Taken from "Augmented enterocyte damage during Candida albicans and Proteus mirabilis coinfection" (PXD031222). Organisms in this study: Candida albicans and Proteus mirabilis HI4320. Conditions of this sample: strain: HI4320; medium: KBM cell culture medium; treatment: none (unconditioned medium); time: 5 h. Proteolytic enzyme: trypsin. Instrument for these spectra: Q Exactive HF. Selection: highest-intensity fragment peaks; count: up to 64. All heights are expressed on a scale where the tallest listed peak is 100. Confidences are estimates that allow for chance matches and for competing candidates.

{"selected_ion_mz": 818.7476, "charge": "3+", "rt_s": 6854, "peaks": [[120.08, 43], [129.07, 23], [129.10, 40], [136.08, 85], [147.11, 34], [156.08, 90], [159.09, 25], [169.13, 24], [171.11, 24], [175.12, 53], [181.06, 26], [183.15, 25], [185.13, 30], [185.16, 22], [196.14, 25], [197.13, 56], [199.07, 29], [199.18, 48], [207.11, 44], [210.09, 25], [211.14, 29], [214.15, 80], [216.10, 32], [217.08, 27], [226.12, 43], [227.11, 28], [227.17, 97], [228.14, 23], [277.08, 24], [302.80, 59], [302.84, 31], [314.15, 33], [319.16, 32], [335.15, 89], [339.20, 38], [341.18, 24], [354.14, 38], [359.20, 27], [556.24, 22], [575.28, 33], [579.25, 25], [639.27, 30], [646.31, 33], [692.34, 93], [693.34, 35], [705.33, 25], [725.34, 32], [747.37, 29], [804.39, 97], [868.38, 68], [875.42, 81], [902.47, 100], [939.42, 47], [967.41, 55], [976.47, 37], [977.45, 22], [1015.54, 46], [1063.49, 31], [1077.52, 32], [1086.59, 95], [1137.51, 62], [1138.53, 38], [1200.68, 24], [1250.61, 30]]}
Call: SEHPQLPLIAINTTAGTASEM(+15.99)TR (high, 99%)
Elemental formula: C103H172N30O37S
Precursor mass error: -0.4 ppm
Taxon: Proteus mirabilis
Measured neutral mass: 2453.221 Da
Residues whose order the peaks leave open: S1-E2, P4-Q5, P7-L8, I11-T14, G16-A18, S19-T22
Peak annotations: y1 at 175.12, y5 at 639.27, y8 at 868.38, y9 at 939.42, b2 at 217.08, b3 at 354.14, b5 at 579.25, b6 at 692.34, b8 at 902.47, b9 at 1015.54, b10 at 1086.59, y3-CH4SO at 359.20, y5-CH4SO at 575.28, y6-CH4SO at 646.31, y9-CH4SO at 875.42, y10-CH4SO at 976.47, y11-CH4SO at 1077.52, b2-H2O at 199.07, internal PQL at 339.20